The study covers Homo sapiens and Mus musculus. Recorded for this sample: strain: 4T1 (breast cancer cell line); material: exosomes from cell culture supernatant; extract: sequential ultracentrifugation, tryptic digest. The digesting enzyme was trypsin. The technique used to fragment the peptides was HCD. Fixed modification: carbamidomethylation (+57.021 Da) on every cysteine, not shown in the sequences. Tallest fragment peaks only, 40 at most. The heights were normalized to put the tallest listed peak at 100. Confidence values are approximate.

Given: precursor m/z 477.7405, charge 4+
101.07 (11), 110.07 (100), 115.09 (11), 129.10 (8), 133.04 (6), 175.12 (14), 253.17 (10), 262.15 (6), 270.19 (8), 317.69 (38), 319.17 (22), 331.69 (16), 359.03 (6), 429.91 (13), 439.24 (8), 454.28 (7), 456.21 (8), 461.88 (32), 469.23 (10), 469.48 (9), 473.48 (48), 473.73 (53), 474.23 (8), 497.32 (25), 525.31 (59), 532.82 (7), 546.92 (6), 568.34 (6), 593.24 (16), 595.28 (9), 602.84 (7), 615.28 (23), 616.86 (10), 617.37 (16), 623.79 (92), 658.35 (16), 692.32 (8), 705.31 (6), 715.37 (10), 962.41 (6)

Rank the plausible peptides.
IRPSAHGARPGSQNCGSR
Confidence: 99%

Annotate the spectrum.
101.07 imm. Q; 110.07 imm. H; 133.04 imm. C(cam); 175.12 y1; 253.17 b2-NH3; 262.15 y2; 270.19 b2; 319.17 y3; 331.69 b6 2+; 439.24 b13 3+; 454.28 b4; 461.88 y13 3+; 473.48 parent-NH3 4+; 473.73 parent-NH3 4+ iso1; 497.32 a5; 525.31 b5; 546.92 y16 3+; 593.24 y5; 595.28 y11 2+; 615.28 y12-NH3 2+; 623.79 y12 2+; 658.35 b13 2+; 692.32 y13 2+; 715.37 b14 2+; 962.41 y9

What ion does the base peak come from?
m/z: 110.07 | Ion: imm. H | Description: the immonium ion of histidine

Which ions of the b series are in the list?
b2, b4, b5, b6, b13 and b14.